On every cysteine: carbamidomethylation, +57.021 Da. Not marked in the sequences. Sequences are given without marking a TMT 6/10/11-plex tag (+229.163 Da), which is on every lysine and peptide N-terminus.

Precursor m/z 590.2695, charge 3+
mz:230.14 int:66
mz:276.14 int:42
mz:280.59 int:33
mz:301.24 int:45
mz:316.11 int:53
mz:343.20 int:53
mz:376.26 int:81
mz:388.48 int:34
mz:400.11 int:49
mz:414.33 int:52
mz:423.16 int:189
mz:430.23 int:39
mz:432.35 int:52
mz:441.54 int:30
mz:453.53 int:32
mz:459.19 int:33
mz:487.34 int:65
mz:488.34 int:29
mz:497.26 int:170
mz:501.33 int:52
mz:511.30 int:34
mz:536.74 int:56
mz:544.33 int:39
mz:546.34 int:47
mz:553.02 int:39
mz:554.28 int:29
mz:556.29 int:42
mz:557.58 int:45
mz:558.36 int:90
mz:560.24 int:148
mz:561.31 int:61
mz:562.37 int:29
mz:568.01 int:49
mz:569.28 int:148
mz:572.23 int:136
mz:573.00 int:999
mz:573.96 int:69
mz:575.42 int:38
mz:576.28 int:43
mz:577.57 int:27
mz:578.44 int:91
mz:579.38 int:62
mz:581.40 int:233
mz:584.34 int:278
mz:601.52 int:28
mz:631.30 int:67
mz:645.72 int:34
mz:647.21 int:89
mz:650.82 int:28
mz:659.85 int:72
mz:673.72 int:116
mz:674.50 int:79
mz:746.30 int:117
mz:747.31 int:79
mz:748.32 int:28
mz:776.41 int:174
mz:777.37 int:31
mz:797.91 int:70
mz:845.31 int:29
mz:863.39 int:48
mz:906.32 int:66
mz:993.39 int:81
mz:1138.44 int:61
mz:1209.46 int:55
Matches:
1. GLSCESCDAHFTR 99%
Modified residues: only the fixed ones
Formula: C69[13C]4H114N21[15N]O25S2
Theoretical neutral mass: 1767.7871 Da
Cleavages seen: 10 of 12
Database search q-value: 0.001
Protein: Basement membrane-specific heparan sulfate proteoglycan core protein (HSPG2, P98160)
Residues: 739-751
Protein's organism: Homo sapiens
Precursor neutral mass: 1767.787 Da
Cleavage: one end was not made by the enzyme
Residues the ladder does not order: G1-S3
Matched peaks:
584.34 parent-H2O 3+
423.16 y3
776.41 b5
497.26 y8 2+
560.24 y4
746.30 y6
673.72 b10 2+
647.21 b4
993.39 y8
797.91 b12 2+
631.30 y5
906.32 y7
487.34 b3
561.31 y4 iso1
1138.44 b8
1209.46 b9
316.11 y5 2+
432.35 b6 2+
863.39 b6
276.14 y2
459.19 a3
280.59 y4 2+
777.37 b5 iso1
488.34 b3 iso1
845.31 b6-H2O

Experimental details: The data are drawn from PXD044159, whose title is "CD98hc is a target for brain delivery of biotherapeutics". Organism: Homo sapiens. The protease here was trypsin. MS2 spectra: CID, acquired on Orbitrap Fusion. Expect fragment mass errors of up to 0.5 m/z.